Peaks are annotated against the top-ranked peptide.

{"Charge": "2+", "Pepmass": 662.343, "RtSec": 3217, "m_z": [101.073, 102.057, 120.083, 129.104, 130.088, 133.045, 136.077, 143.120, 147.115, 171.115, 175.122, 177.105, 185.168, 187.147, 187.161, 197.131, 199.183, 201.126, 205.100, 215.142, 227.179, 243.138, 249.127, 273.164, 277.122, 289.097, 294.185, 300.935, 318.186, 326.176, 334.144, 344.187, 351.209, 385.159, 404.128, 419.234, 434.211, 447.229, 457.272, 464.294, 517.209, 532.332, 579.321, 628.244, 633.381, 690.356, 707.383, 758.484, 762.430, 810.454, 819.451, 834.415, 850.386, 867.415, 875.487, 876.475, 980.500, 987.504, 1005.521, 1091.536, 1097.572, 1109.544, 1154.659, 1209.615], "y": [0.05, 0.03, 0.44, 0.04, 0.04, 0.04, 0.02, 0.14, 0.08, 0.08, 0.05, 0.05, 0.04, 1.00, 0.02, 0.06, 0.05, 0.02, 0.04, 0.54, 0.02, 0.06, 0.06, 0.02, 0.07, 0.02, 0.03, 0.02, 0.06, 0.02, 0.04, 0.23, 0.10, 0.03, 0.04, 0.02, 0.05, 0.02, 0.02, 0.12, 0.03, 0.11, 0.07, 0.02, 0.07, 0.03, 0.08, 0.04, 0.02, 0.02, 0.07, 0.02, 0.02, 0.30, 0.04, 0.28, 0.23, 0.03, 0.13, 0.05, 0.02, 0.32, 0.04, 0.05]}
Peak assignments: 147.115 [y1]; 294.185 [y2]; 351.209 [y3]; 464.294 [y4]; 579.321 [y5]; 707.383 [y6]; 867.415 [y7]; 434.211 [y7²⁺]; 980.500 [y8]; 1109.544 [y9]; 215.142 [b2]; 344.187 [b3]; 457.272 [b4]; 129.104 [y1-H2O]; 130.088 [y1-NH3]; 690.356 [y6-NH3]; 850.386 [y7-NH3]; 1091.536 [y9-H2O]; 197.131 [b2-H2O]; 326.176 [b3-H2O]; 187.147 [a2]; 143.120 [int(LG-CO)]; 171.115 [int(LG)]; 177.105 [int(GF-CO)]; 205.100 [int(GF)]; 243.138 [int(LE)]; 318.186 [int(LGF)]; 404.128 [int(C(+57.02)QD)]; 101.073 [immonium Q]; 102.057 [immonium E]; 120.083 [immonium F]; 133.045 [immonium C(cam)]
Putative peptide: TLEIC(+57.02)QDLGFK
Posterior probability: 0.99
Modifications: carbamidomethylation on C5; Molecular formula: C58H94N14O19S; Theoretical neutral mass: 1322.6540 Da; Share of listed intensity explained: 75%; Cleavages seen: 9 of 10; Protein match: Dipeptidase (CKN69_10985, A0A7Z8G4U7); Precursor neutral mass: 1322.671 Da

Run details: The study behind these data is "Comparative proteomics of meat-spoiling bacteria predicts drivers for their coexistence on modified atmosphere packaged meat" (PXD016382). Conditions of this sample: material: bacterial cells; medium: meat simulation medium; time: exponential growth phase. Digested with trypsin. Mass spectrometer Q Exactive HF-X, fragmentation HCD.